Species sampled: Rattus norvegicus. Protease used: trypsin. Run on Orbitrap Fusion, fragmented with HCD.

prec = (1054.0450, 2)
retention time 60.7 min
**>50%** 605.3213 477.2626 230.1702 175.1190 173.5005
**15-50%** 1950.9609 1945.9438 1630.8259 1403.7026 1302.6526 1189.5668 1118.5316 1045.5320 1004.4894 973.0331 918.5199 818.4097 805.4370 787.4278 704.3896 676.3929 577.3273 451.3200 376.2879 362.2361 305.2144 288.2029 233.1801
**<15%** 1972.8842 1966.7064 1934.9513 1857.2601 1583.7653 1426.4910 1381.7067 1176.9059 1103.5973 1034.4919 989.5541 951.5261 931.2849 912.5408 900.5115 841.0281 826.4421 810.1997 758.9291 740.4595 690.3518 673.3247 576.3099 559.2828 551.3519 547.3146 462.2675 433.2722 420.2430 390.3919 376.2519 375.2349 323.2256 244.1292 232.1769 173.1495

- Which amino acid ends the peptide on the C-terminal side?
  Arginine [R].

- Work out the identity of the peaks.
  477.2626 b2 | 605.3213 b3 | 175.1190 y1 | 1403.7026 y12 | 1189.5668 y10 | 805.4370 b5 | 704.3896 b4 | 305.2144 tag ion | 1302.6526 y11 | 288.2029 y2 | 1630.8259 y14 | 1045.5320 precursor-NH3++ | 1118.5316 y9 | 362.2361 b1 | 918.5199 b6 | 1004.4894 y8 | 818.4097 y7 | 577.3273 a3 | 787.4278 b5-H2O | 676.3929 a4 | 673.3247 y6-NH3 | 1103.5973 b8 | 690.3518 y6 | 989.5541 b7 | 900.5115 b6-H2O | 576.3099 y5 | 462.2675 y4 | 375.2349 y3 | 559.2828 y5-NH3

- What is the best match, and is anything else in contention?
  [TMTpro]-GDQVTLANWQNNSSLR
Assignment confidence: confident, 99%
Other possibilities: none close

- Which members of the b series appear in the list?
  b1, b2, b3, b4, b5, b6, b7 and b8.

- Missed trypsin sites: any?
  It has none.